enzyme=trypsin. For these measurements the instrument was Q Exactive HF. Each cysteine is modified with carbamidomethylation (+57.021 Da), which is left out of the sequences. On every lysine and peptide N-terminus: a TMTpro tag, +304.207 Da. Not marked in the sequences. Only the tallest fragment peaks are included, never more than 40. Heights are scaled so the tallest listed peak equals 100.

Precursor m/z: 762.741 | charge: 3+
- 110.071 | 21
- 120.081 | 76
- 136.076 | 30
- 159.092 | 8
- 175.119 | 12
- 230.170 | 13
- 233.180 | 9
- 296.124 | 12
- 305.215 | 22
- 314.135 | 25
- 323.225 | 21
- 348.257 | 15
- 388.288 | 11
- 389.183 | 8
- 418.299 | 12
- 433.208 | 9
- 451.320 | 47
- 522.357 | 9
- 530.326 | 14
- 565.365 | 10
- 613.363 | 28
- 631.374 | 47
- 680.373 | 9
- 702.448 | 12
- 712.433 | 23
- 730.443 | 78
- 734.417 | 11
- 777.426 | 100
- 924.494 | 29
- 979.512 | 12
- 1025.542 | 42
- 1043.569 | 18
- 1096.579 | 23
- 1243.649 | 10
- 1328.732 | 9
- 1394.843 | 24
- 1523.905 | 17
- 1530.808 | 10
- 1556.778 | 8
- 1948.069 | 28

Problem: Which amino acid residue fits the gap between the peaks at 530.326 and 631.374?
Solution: The spacing comes out at 101.048. That corresponds to threonine (T), residue mass 101.048.

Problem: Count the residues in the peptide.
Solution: The peptide is 19 residues long.

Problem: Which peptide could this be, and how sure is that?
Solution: {"PGATVPTDFATFPSSAFLR": "high"}

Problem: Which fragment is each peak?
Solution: 120.081 Imm-F; 175.119 y1; 296.124 int PTD-H2O; 305.215 intact tag; 314.135 int PTD; 433.208 int TFPS; 530.326 b3; 613.363 b4-H2O; 631.374 b4; 680.373 y6; 702.448 a5; 712.433 b5-H2O; 730.443 b5; 777.426 y7; 924.494 y8; 1025.542 y9; 1043.569 b8; 1096.579 y10; 1243.649 y11; 1556.778 y14

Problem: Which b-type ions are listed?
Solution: b3, b4, b5 and b8.

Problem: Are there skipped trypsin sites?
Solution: Zero.

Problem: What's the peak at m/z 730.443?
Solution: m/z 730.443 is b5: the first 5 residues (PGATV), charge 1+.